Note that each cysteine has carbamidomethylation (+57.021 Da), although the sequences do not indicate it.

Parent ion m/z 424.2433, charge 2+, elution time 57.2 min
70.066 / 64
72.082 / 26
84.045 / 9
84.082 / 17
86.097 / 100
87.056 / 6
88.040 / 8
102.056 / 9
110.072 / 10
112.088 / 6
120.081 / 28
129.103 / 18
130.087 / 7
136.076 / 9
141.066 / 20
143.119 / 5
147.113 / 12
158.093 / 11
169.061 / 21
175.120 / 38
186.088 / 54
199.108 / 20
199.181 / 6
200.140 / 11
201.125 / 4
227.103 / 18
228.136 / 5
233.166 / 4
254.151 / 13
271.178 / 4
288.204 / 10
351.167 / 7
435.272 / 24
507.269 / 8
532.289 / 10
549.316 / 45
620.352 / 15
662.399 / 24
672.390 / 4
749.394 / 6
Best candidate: ANINFLR
Confidence: 0.99
Molecular formula: C38H62N12O10
Calculated monoisotopic mass: 846.4712 Da
Share of listed intensity explained: 55%
Bond coverage: 5 of 6
Protein match: DNA-directed RNA polymerase III subunit RPC1 (POLR3A, O14802)
Residues the ladder does not order: A1-N2
Marked peaks:
- y1+ +R, 175.120
- y2+ +L, 288.204
- y3+ +F, 435.272
- y4+ +N, 549.316
- y5+ +I, 662.399
- b2+ +AN, 186.088
- y4-NH3+, 532.289
- b2-NH3+, 169.061
- a2+, 158.093
- a3+, 271.178
- internal NI-CO, 200.140
- internal NI, 228.136
- imm(L/I), 86.097
- imm(N), 87.056
- imm(R-NH3), 112.088
- imm(F), 120.081

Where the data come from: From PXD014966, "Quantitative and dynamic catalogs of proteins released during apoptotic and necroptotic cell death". The sample derives from Homo sapiens. The sample: time: 7 h; method: label-free. Protease for the digest: trypsin. Acquired with HCD fragmentation.